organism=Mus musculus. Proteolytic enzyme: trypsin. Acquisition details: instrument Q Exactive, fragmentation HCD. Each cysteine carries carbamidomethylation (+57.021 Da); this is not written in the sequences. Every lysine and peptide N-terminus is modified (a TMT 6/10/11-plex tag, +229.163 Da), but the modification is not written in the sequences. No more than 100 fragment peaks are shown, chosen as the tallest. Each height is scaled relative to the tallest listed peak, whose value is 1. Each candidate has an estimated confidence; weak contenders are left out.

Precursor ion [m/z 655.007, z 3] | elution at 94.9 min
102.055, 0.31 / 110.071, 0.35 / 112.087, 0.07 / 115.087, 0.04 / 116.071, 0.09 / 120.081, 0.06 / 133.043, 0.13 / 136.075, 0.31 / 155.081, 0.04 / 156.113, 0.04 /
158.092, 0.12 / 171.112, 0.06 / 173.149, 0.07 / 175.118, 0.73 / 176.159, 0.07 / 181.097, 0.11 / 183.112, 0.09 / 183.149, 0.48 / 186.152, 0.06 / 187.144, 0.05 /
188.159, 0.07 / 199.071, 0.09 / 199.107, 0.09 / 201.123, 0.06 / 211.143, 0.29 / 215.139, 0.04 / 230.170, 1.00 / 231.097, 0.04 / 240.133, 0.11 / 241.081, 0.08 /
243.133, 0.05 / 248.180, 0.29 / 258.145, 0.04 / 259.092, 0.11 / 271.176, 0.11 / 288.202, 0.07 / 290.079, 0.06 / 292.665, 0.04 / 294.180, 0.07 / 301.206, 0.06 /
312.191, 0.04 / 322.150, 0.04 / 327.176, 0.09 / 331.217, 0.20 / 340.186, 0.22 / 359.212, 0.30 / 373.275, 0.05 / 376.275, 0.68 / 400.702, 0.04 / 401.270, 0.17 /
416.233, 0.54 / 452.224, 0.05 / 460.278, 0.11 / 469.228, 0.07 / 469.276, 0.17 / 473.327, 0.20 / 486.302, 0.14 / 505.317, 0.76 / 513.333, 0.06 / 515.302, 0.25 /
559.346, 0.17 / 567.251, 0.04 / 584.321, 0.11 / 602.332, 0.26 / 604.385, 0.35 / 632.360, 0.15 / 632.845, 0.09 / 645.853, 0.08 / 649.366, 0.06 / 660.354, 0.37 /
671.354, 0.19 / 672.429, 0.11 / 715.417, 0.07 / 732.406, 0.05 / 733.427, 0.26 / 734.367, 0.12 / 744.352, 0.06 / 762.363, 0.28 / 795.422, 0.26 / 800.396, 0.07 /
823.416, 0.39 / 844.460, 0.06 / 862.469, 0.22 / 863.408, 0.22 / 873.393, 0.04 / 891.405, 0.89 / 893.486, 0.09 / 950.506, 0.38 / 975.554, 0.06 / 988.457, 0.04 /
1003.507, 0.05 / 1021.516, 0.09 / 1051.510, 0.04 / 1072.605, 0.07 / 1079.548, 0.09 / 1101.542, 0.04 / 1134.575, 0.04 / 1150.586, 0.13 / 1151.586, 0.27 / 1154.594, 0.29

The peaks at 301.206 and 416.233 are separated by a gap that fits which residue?
Difference 115.027, in line with aspartate (D) (residue mass 115.027).

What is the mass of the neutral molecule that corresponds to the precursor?
With 1.00728 as the proton mass, (m/z − 1.00728) × 3 = 1961.999 Da.

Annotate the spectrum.
y1+ 376.275
y2+ 505.317
y3+ 604.385
y4+ 733.427
y5+ 862.469
y6+ 975.554
y7+ 1072.605
b1+ 301.206
b2+ 416.233
b3+ 515.302
b4+ 602.332
b5+ 762.363
b6+ 891.405
b7+ 988.457
b8+ 1101.542
y3-NH3++ 294.180
y4-H2O+ 715.417
y5-H2O+ 844.460
b4-H2O+ 584.321
b5-H2O+ 744.352
b6-H2O+ 873.393
a5+ 734.367
a6+ 863.408
EPL internal 340.186
EPLE internal 469.228
immonium E 102.055
immonium C(cam) 133.043
whole tag 230.170

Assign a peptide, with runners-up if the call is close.
  ADVSCEPLEEVEK | very high
Likely co-fragmented peptide: EGPFYPTLR/2 at m/z 654.86, with y1+ 175.118, y2+ 288.202, y4+ 486.302, y5+ 649.366, b4+ 660.354, b5+ 823.416, y7+ 893.486, y8+ 950.506, b7+ 1021.516